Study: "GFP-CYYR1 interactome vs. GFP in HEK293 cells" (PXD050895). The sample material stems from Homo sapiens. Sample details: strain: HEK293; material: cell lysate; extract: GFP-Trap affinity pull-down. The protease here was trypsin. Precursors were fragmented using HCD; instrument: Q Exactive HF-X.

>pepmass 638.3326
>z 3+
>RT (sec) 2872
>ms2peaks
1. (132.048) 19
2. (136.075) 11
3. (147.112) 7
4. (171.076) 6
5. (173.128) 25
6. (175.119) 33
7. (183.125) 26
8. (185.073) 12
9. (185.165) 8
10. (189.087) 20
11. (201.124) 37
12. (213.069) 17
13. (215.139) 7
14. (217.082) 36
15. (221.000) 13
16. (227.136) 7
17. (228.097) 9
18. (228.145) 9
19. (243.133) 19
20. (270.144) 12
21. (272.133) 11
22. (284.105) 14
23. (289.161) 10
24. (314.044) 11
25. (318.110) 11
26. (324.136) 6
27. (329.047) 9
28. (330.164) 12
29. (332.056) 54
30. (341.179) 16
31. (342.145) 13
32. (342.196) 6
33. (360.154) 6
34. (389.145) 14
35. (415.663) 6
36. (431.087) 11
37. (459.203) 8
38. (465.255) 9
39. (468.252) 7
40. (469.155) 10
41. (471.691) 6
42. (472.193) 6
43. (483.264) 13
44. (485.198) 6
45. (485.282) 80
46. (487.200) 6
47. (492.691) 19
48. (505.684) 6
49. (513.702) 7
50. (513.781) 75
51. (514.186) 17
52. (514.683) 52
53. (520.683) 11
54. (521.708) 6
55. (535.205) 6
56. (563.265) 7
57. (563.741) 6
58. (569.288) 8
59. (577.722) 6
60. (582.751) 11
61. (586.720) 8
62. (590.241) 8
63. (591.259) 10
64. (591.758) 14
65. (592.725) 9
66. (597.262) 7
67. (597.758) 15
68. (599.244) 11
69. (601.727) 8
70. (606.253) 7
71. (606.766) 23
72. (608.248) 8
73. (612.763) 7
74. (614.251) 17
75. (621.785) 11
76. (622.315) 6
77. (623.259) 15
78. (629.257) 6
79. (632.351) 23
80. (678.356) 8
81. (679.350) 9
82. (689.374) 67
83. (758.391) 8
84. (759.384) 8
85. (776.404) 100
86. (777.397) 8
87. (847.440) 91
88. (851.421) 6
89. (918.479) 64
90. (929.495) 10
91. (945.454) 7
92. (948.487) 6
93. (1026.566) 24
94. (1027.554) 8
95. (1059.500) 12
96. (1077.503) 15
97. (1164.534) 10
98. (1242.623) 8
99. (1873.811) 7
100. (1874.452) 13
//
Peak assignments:
- y1, 175.119
- y8, 929.495
- y8^2, 465.255
- y9, 1026.566
- y9^2, 513.781
- y11, 1242.623
- y12^2, 678.356
- b2, 217.082
- b3, 330.164
- b4, 459.203
- b7, 758.391
- y2-18, 228.145
- y10-18^2, 569.288
- a2, 189.087
Peptide: SEIEVISEPPEEKVTAR
Est. probability: 99%
Precursor mass error: -1.5 ppm
Cleavages seen: 9 of 16
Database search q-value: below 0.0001